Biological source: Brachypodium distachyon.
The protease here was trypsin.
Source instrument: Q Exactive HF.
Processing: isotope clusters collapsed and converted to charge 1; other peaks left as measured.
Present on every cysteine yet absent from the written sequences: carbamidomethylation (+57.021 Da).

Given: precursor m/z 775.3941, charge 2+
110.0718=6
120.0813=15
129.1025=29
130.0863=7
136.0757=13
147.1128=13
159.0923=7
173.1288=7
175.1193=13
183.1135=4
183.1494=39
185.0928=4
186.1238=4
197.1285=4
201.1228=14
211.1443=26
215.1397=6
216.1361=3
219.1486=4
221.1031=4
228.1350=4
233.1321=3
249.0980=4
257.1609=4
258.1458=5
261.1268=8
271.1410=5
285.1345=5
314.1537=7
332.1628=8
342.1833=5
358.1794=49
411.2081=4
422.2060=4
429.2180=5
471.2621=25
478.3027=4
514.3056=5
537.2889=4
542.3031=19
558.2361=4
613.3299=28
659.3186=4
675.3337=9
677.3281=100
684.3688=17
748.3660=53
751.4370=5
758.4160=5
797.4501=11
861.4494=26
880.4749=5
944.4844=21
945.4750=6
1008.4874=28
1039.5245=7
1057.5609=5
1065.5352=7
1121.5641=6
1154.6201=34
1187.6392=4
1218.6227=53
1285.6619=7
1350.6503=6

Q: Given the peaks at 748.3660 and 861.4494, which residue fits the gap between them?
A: Taking the difference yields 113.0834, in agreement with leucine or isoleucine (L/I), residue mass 113.0841.

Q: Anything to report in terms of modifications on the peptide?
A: Yes, the following: oxidation on M6 and oxidation on M12.

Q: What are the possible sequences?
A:
1) LSMPIM[+15.9949]IAPSAM[+15.9949]QK [99%]

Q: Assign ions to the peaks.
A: 147.1128 [y1] | 422.2060 [y3] | 677.3281 [y6] | 748.3660 [y7] | 861.4494 [y8] | 1008.4874 [y9] | 1121.5641 [y10] | 1218.6227 [y11] | 675.3337 [y12++] | 201.1228 [b2] | 332.1628 [b3] | 429.2180 [b4] | 542.3031 [b5] | 129.1025 [y1-H2O] | 130.0863 [y1-NH3] | 257.1609 [y2-H2O] | 258.1458 [y2-NH3] | 613.3299 [y6-CH4SO] | 659.3186 [y6-H2O] | 684.3688 [y7-CH4SO] | 797.4501 [y8-CH4SO] | 944.4844 [y9-CH4SO] | 1154.6201 [y11-CH4SO] | 1285.6619 [y12-CH4SO] | 183.1135 [b2-H2O] | 314.1537 [b3-H2O] | 411.2081 [b4-H2O] | 1039.5245 [b10-H2O] | 173.1288 [a2] | 514.3056 [a5] | 183.1494 [int. PI-CO] | 185.0928 [int. PS] | 211.1443 [int. PI] | 233.1321 [int. IM[+15.9949]-CO] | 261.1268 [int. IM[+15.9949]] | 342.1833 [int. MPI] | 358.1794 [int. PIM[+15.9949]] | 471.2621 [int. PIM[+15.9949]I]

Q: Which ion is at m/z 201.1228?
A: m/z: 201.1228 | Ion: b2 | Description: the first 2 residues (LS), charge 1+

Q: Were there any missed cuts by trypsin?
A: None were missed.

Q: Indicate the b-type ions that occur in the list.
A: b2, b3, b4 and b5.

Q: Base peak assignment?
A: mz=677.3281; ion=y6; description=the last 6 residues (PSAMQK), charge 1+